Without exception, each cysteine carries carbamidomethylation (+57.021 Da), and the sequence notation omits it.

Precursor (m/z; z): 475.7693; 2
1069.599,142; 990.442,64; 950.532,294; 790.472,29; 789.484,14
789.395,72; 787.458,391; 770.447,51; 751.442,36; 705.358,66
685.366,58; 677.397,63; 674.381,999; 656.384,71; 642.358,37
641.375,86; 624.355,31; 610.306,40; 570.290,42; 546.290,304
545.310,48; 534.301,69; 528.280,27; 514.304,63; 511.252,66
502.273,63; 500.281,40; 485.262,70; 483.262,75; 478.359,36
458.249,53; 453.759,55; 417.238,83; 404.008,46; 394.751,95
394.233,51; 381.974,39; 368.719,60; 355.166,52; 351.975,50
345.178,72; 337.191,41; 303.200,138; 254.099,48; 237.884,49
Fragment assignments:
y_3: 303.200
y_7^2: 394.233
y_4: 417.238
y_5-H2O: 528.280
b_4: 534.301
y_5: 546.290
y_6-H2O: 656.384
y_6: 674.381
b_6: 705.358
y_7-NH3: 770.447
y_7: 787.458
Candidate sequences: {"YLKENGVK": "secure"}
Modified residues: none
Calculated mass: 949.5233 Da
Error: +0.8 ppm
Matched intensity: 51%
Backbone bonds with an ion: 6 of 7
From protein: Thymidylate synthase (thyA, A5FJV8)
Residues: 71-78
Organism: Flavobacterium johnsoniae
Neutral mass: 949.524 Da
Residues whose order the peaks leave open: V7-K8

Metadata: Sample species: Flavobacterium johnsoniae. Protease: trypsin. Mass spectrometer: timsTOF Pro.